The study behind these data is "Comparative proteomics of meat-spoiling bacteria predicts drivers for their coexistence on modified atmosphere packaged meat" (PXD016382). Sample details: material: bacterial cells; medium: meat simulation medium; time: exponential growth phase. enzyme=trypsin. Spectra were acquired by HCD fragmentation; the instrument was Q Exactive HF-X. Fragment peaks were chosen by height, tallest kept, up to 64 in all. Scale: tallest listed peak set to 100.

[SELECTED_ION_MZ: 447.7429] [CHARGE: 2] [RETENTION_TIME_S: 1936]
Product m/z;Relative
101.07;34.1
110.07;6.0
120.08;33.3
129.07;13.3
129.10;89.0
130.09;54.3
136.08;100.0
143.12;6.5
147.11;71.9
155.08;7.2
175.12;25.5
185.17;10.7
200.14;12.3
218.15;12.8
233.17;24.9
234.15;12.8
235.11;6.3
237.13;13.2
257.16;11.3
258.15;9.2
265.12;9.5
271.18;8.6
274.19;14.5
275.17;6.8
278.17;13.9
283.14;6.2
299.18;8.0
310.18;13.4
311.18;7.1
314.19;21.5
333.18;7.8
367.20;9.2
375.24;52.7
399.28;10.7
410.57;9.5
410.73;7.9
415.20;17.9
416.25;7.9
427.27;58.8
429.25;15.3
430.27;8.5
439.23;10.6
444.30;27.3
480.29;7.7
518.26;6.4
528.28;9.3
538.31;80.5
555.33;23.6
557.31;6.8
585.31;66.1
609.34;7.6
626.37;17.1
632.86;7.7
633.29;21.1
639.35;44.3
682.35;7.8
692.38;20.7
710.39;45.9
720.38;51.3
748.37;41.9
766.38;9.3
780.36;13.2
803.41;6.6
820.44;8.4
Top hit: REELGYK - 0.90
Formula: C39H63N11O13
Error: +11.8 ppm
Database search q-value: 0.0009
Protein: Ribulose-phosphate 3-epimerase (rpe, A0A9Q3SYJ6)
Location: 163-169
Specificity: one end was not made by the enzyme
Order taken from the database: R1-E3
Peaks accounted for: y1-H2O 129.10 | y1-NH3 130.09 | immonium Y 136.08 | y1 147.11 | y2 310.18 | y3 367.20 | b3 415.20 | precursor-NH3^2 439.23 | y4 480.29 | b4 528.28 | a5 557.31 | b5 585.31 | a6 720.38 | b6 748.37